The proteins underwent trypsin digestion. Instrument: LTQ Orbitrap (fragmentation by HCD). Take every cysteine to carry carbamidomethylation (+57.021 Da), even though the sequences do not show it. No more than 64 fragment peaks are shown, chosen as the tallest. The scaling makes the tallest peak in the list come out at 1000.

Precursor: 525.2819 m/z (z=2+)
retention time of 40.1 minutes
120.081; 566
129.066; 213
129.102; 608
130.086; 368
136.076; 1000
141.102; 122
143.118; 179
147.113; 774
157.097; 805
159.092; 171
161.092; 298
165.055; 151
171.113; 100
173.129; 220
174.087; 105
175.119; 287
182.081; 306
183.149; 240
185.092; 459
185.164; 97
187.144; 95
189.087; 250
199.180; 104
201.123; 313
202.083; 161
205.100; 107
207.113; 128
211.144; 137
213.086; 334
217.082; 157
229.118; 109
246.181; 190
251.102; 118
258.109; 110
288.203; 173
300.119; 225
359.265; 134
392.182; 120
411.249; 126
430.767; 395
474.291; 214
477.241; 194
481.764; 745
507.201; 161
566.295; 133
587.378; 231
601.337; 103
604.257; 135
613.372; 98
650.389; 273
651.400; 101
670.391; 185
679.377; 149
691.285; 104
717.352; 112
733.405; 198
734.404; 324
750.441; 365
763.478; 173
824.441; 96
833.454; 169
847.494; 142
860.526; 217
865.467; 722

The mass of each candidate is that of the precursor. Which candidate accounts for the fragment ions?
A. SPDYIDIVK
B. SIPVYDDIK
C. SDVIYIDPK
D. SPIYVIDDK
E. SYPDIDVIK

The answer is A.

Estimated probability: 99%
Explained peaks: y1 = 147.113, y2 = 246.181, y3 = 359.265, y4 = 474.291, y5 = 587.378, y6 = 750.441, y7 = 865.467, y8(2+) = 481.764, b2 = 185.092, b3 = 300.119, y1-H2O = 129.102, y1-NH3 = 130.086, a2 = 157.097, internal-ID-CO = 201.123, internal-PD = 213.086, internal-ID = 229.118, internal-DYI = 392.182, internal-PDYID = 604.257, imm Y = 136.076